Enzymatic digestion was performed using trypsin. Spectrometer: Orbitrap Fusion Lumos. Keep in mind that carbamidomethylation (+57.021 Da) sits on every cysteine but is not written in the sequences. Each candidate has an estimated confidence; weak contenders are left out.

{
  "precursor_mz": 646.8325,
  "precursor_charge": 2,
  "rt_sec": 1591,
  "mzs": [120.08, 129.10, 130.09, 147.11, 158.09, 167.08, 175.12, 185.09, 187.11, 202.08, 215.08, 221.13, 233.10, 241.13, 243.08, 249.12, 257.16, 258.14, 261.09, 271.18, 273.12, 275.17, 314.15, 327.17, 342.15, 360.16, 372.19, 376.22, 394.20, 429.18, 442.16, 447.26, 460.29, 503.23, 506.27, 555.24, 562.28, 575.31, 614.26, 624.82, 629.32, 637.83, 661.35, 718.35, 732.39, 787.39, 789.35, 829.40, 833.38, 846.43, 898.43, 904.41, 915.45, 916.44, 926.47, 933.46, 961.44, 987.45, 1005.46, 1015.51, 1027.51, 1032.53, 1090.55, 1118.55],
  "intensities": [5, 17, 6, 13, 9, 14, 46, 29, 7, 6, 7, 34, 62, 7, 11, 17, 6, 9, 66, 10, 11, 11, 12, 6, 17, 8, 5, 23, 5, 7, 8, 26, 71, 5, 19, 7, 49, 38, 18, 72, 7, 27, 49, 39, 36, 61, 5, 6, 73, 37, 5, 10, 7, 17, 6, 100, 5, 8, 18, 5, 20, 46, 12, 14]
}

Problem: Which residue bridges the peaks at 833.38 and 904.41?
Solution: The gap comes to 71.03. The residue that fits is alanine (A), residue mass 71.04.

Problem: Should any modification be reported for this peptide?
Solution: No.

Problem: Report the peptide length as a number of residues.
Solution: Residues: 11.

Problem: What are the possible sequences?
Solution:
* TFTRPDDATLR, 99%

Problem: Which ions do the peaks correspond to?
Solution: b7 (833.38) | y4 (460.29) | y7 (787.39) | y1 (175.12) | b6 (718.35) | y5 (575.31) | a2 (221.13) | prec-H2O^2+ (637.83) | y9-NH3 (1027.51) | b4 (506.27) | b9 (1005.46) | b2 (249.12) | b10 (1118.55) | a10 (1090.55) | b8 (904.41) | y2-NH3 (271.18) | y1-NH3 (158.09) | b9-H2O (987.45) | y8-NH3 (926.47) | immonium F (120.08) | y7^2+ (394.20) | b9^2+ (503.23)
Probable second peptide in the scan: EMVSNAVDATQK, 2+, precursor 646.81. Ions: y1 (147.11) | b2 (261.09) | y2 (275.17) | b3 (360.16) | y3 (376.22) | y4 (447.26) | y5 (562.28) | y6 (661.35) | y7 (732.39) | y8 (846.43) | y9 (933.46) | y10 (1032.53)